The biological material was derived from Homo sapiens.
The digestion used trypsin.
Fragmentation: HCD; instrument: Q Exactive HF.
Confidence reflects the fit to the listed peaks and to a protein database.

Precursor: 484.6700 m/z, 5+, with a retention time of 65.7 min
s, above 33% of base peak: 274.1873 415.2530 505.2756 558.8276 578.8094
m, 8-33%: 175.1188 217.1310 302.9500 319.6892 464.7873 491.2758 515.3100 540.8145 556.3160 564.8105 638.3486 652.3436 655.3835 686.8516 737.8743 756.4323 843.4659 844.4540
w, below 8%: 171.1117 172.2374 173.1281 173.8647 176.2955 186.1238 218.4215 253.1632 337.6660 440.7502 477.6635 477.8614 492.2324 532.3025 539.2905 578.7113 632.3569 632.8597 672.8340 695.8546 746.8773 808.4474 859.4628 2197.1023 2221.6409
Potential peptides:
1. IRPRDLEEFFSTVGKVRDVR (99%)
PTMs: none; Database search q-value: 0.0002; Protein: RNA-binding protein 39 (RBM39, Q14498); Position in protein: 164-183; Organism: Homo sapiens
Assignments:
y1 175.1188
internal-GK 186.1238
b2-NH3 253.1632
y2 274.1873
b5^2+ 319.6892
y7^2+ 415.2530
b7^2+ 440.7502
y8^2+ 464.7873
b8^2+ 505.2756
y9^2+ 515.3100
y10^2+ 558.8276
b9^2+ 578.8094
y11^2+ 632.3569
y11^2+ isotope 632.8597
b10^2+ 652.3436
b11-H2O^2+ 686.8516
b11^2+ 695.8546
b12-NH3^2+ 737.8743